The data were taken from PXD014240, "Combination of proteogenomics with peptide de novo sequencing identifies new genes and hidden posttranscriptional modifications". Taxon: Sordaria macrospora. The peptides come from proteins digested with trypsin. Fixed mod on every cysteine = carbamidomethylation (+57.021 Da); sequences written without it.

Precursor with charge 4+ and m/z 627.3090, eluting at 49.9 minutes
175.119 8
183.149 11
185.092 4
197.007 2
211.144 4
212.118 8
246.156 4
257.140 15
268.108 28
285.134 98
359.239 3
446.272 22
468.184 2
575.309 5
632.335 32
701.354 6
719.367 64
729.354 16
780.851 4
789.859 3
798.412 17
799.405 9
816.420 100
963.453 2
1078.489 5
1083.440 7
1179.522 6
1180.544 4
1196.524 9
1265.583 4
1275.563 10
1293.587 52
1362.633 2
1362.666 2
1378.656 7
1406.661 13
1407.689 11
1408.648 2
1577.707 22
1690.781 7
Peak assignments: 175.12 is y1 +R, 246.16 is y2 +A, 359.24 is y3 +L, 446.27 is y4 +S, 575.31 is y5 +E, 632.34 is y6 +G, 719.37 is y7 +S, 816.42 is y8 +P, 285.13 is b2 +FH, 1362.63 is b12, 1577.71 is b14 +TN, 1690.78 is b15 +L, 701.35 is y7-18, 798.41 is y8-18, 799.41 is y8-17, 1378.66 is y13-18, 780.85 is b14-17(2+), 257.14 is a2, 183.15 is internal PI-28, 185.09 is internal PS, 211.14 is internal PI, 468.18 is internal HDTN
Leading candidate: FHPIGGSWVEHDTNLPSGESLAR - confident, 99%
Elemental formula: C111H164N32O35
Calculated monoisotopic mass: 2505.2037 Da
Precursor mass error: +1.3 ppm
Matched intensity: 71%
Cleavages seen: 11 of 22
Protein: Alpha-mannosidase (SMACR_00353, A0A8S8ZHH8)
Protein's organism: Sordaria macrospora
Observed mass: 2505.207 Da